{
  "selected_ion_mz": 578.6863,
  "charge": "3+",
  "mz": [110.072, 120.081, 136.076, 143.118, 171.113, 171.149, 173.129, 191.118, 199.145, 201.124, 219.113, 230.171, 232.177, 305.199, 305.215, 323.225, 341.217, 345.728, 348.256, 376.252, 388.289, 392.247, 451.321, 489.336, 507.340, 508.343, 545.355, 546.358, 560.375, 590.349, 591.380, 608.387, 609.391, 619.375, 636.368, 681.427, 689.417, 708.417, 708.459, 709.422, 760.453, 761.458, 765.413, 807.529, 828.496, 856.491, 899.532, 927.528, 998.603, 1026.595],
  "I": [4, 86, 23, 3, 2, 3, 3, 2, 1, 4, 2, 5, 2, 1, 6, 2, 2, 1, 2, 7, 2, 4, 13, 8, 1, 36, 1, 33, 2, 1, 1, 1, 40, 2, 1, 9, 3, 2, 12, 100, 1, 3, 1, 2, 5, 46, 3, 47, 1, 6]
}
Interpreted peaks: 120.081 F immonium | 136.076 Y immonium | 143.118 LG-CO internal | 171.113 LG internal | 171.149 VV-CO internal | 173.129 VT-CO internal | 191.118 FA-CO internal | 199.145 VV internal | 201.124 VT internal | 219.113 FA internal | 305.199 y3++ | 305.215 tag ion | 345.728 y4-H2O++ | 348.256 a1 | 376.252 b1 | 451.321 y1 | 489.336 b2 | 508.343 y2 | 546.358 b3 | 591.380 y3-H2O | 609.391 y3 | 681.427 a4 | 708.459 y4 | 709.422 b4 | 807.529 y5 | 828.496 a5 | 856.491 b5 | 899.532 a6 | 927.528 b6 | 998.603 a7 | 1026.595 b7
Suggested sequence: [+304.2071]-ALGYFAVVTGK[+304.2071]
Probability: 0.99
PTMs: a TMTpro tag on the N-terminus and a TMTpro tag on K11
Calculated mass: 1733.0373 Da
Precursor error: -0.1 ppm
Matched intensity: 93%
Bond coverage: 10 of 10
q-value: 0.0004
From protein: Dynamin-like GTPase OPA1, mitochondrial (OPA1, O60313)
Location: 495-505
Observed mass: 1733.037 Da
Residues whose order the peaks leave open: none

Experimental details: Sample source (organism): Homo sapiens. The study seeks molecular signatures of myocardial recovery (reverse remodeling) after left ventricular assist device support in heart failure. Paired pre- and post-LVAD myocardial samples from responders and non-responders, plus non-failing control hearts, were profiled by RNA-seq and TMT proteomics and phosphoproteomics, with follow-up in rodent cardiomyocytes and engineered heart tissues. Digested with trypsin. Data were collected on Q Exactive HF-X. These are deconvoluted peaks, so an ion of higher charge, the precursor included, can appear at its 1+ m/z.